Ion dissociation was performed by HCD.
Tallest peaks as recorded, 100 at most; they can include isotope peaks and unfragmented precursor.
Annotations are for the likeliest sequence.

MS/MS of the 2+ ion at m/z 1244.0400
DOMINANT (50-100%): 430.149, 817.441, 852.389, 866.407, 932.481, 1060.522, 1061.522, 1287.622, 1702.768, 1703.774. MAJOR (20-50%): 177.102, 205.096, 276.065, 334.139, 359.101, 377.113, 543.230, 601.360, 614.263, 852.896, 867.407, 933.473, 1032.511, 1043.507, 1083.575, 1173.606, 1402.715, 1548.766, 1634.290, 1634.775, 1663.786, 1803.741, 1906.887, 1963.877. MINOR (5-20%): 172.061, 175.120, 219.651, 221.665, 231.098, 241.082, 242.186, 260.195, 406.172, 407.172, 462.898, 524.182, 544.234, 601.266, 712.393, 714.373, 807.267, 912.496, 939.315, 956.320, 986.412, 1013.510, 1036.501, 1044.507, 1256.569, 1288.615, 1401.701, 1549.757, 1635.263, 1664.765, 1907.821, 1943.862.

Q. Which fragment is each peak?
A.
y2	260.195
y5	601.360
y7	817.441
y8	932.481
y9	1060.522
y10	1173.606
y12	1401.701
y13	1548.766
y14	1663.786
y16	1906.887
y17	1963.877
b2	276.065
b3	377.113
b4	524.182
b8	939.315
y2-H2O	242.186
y6-H2O	712.393
y9-NH3	1043.507
b3-H2O	359.101
b7-NH3	807.267
y9-NH3 iso1	1044.507
y9 iso1	1061.522
y12 iso1	1402.715
y13 iso1	1549.757

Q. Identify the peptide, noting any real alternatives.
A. C(+57.02)DTFGNEDFNNIQDSENNLLK, high, 99%

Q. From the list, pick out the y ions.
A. y2, y5, y7, y8, y9, y10, y12, y13, y14, y16 and y17.

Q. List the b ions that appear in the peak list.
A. b2, b3, b4 and b8.